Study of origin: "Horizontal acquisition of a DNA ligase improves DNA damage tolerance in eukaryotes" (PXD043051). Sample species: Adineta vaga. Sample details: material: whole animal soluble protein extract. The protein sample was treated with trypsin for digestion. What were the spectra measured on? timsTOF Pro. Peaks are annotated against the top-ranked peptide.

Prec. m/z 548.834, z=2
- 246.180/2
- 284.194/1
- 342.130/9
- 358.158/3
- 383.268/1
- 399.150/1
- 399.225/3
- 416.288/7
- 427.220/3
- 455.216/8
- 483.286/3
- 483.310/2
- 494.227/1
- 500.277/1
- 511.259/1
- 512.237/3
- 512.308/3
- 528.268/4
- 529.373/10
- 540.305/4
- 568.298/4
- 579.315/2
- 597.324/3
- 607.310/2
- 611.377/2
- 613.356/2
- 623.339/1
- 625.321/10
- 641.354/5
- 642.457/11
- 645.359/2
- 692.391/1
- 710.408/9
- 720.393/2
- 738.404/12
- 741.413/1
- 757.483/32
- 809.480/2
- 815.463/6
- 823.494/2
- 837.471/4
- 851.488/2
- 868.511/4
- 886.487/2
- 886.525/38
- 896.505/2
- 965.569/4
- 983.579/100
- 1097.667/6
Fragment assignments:
mz,ion
983.579,y9
886.525,y8
757.483,y7
738.404,b7
642.457,y6
529.373,y5
625.321,int(PEDILG)
342.130,int(PED)
710.408,a7
455.216,b4
416.288,y4
568.298,b5
540.305,a5
868.511,y8-H2O
965.569,y9-H2O
427.220,a4
399.225,int(DILG)
483.286,y9-H2O^2
720.393,b7-H2O
851.488,b8
246.180,y2
823.494,a8
383.268,int(LGLV)
Hits:
1) LPEDILGLVK, high
Matched intensity: 82% | Cleavages seen: 8 of 9 | Protein match: U6 snRNA-associated Sm-like protein LSm4 (LSM4, A0A818U0Y4) | Observed mass: 1095.653 Da